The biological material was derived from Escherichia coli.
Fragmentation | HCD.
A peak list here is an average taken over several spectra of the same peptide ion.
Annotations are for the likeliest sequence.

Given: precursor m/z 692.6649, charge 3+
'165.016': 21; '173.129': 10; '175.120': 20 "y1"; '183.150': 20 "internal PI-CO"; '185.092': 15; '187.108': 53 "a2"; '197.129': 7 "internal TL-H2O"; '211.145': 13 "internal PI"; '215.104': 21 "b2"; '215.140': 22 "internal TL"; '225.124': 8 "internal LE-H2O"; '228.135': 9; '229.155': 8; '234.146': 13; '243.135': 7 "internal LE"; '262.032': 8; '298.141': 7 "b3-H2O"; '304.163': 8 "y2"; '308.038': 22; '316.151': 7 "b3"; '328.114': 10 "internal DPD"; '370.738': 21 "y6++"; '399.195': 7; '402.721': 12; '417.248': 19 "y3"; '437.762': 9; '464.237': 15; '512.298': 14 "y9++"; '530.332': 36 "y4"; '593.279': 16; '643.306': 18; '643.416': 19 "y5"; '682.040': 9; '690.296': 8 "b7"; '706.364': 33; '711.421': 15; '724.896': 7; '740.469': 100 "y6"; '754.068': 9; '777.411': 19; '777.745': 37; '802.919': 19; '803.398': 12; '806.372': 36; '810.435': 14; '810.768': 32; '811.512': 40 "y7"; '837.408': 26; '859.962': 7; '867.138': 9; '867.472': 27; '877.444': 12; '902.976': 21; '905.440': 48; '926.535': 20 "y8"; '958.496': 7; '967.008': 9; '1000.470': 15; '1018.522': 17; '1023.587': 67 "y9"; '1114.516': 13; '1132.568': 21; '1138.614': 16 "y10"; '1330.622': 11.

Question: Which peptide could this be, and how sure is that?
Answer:
  DVTTGDTLC(diox)DPDAPIILER	99%

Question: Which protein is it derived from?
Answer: Elongation factor G (fusA, P0A6M8), residues 390 to 408.

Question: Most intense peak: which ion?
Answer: Ion: y6. m/z: 740.469. Corresponds to the last 6 residues (PIILER), charge 1+.